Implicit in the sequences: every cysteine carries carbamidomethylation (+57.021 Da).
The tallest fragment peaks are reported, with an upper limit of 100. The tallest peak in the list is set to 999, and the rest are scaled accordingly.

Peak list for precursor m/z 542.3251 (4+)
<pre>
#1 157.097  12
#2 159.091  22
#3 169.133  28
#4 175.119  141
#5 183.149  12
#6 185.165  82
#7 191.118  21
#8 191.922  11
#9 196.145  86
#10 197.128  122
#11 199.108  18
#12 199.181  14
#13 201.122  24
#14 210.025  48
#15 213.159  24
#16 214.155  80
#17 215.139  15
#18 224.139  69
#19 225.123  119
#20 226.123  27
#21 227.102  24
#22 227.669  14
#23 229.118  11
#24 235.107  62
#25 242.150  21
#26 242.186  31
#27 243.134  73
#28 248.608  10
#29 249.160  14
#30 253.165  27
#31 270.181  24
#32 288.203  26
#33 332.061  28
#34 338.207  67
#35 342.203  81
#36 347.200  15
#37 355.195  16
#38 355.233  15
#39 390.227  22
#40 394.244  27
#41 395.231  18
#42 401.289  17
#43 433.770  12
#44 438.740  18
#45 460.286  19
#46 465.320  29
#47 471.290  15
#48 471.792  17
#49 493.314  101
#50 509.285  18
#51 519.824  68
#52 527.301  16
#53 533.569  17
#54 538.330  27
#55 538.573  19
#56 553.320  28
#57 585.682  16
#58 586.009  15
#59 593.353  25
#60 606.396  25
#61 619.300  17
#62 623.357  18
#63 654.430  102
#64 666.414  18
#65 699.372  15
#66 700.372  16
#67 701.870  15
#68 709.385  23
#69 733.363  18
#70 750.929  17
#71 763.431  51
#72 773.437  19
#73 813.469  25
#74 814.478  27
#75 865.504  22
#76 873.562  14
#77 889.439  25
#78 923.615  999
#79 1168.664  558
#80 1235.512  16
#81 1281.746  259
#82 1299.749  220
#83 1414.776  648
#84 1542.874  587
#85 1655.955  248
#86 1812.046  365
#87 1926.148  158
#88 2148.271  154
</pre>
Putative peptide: QLLGVIKDNFDLRPGVIIR (near certain)
Modified residues: none
Chemical formula: C99H168N28O26
Calculated mass: 2165.2685 Da
Mass error: +1.3 ppm
Share of listed intensity explained: 67%
Cleavages seen: 14 of 18
Source protein: S-adenosylmethionine synthase (NEMVEDRAFT_v1g181936, A7RTZ9)
Protein positions: 378-396
Protein's organism: Nematostella vectensis
Precursor neutral mass: 2165.271 Da
Residues the ladder does not order: Q1-L2, L12-R13, P14-V16
Marked peaks: {"157.097": "internal GV", "175.119": "y1", "185.165": "internal VI-CO", "201.122": "internal DL-CO", "213.159": "internal VI", "214.155": "a2", "224.139": "b2-H2O", "225.123": "b2-NH3", "229.118": "internal DL", "242.150": "b2", "242.186": "internal IK", "270.181": "internal LGV", "288.203": "y2", "338.207": "b3-NH3", "355.233": "b3", "394.244": "b4-H2O", "395.231": "b4-NH3", "401.289": "y3", "493.314": "b5-H2O", "519.824": "y9²⁺", "585.682": "y15³⁺", "593.353": "y10²⁺", "606.396": "b6-H2O", "654.430": "y6", "699.372": "y12-NH3²⁺", "763.431": "y13-NH3²⁺", "923.615": "y8", "1281.746": "y11-H2O", "1299.749": "y11", "1414.776": "y12", "1542.874": "y13", "1655.955": "y14", "1812.046": "y16"}

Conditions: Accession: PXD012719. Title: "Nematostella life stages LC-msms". The sample was obtained from Nematostella vectensis. Protease used: trypsin. The instrument in this experiment was Q Exactive. Note that fragments of known charge are reported as if singly charged.